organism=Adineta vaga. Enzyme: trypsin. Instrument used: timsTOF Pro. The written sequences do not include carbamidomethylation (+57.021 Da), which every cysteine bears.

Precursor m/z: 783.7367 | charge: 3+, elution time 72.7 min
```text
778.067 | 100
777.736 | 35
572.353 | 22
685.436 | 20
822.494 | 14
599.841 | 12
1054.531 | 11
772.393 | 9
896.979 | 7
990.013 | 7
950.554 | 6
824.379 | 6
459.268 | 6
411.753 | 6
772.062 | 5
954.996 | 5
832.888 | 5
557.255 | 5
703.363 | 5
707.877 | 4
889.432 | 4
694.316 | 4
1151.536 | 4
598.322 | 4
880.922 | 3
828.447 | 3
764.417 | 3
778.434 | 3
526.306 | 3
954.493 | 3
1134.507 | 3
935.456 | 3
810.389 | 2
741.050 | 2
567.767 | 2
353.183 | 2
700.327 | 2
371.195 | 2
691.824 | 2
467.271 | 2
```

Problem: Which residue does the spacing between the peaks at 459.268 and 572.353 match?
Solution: The spacing comes out at 113.085. That corresponds to leucine or isoleucine (L/I), residue mass 113.084.

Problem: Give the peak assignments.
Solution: 459.268 is y4+ | 572.353 is y5+ | 685.436 is y6+ | 822.494 is y7+ | 411.753 is y7++ | 950.554 is y8+ | 526.306 is y9++ | 599.841 is y10++ | 707.877 is y12++ | 764.417 is y13++ | 828.447 is y14++ | 896.979 is y15++ | 954.493 is y16++ | 990.013 is y17++ | 1054.531 is y18++ | 741.050 is y19+++ | 371.195 is b3+ | 557.255 is b5+ | 694.316 is b6+ | 935.456 is b8+ | 1151.536 is b10+ | 700.327 is b12++ | 832.888 is b14++ | 889.432 is b15++ | 467.271 is y8-NH3++ | 353.183 is b3-H2O+ | 1134.507 is b10-NH3+ | 824.379 is b14-NH3++ | 880.922 is b15-NH3++ | 777.736 is prec-H2O+++ | 778.067 is prec-NH3+++ | 954.996 is y16++ isotope

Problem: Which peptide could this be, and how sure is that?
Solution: QLEADHQITDFTQHIINIGR (prob. 99%)